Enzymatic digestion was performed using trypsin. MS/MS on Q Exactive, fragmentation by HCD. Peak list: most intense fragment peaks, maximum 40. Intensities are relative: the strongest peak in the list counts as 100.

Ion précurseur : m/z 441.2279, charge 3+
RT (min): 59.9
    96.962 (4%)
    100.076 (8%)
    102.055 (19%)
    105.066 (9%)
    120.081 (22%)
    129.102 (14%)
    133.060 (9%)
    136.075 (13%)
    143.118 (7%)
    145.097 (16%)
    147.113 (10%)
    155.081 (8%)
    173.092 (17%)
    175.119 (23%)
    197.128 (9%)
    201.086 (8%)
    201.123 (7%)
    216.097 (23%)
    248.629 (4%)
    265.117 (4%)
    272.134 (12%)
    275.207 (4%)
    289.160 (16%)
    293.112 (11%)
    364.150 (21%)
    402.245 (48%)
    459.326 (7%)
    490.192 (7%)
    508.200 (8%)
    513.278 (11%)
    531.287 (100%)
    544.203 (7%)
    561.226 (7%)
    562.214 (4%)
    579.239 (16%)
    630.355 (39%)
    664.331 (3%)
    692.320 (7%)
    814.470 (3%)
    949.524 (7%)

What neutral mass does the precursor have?
1320.662 Da = 3 × (m/z − 1.00728).

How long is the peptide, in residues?
Peptide length = 11 residues.

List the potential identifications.
SQYEALVEINR [0.99]

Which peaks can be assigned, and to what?
531.287 [y4], 402.245 [y3], 630.355 [y5], 175.119 [y1], 216.097 [b2], 364.150 [int(YEA)], 102.055 [immonium E], 173.092 [int(EA-CO)], 579.239 [b5], 289.160 [y2], 136.075 [immonium Y], 272.134 [y2-NH3], 513.278 [y4-H2O], 293.112 [int(YE)], 508.200 [b4], 201.086 [int(EA)], 692.320 [b6], 561.226 [b5-H2O], 490.192 [b4-H2O], 265.117 [int(YE-CO)], 562.214 [b5-NH3], 664.331 [a6], 814.470 [y7]

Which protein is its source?
Keratin, type I cuticular Ha4 (KRT34, O76011), residues 230 to 240.

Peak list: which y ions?
y1, y2, y3, y4, y5 and y7.

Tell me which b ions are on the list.
b2, b4, b5 and b6.

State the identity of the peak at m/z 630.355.
The peak at m/z 630.355 is y5: the last 5 residues (VEINR), charge 1+.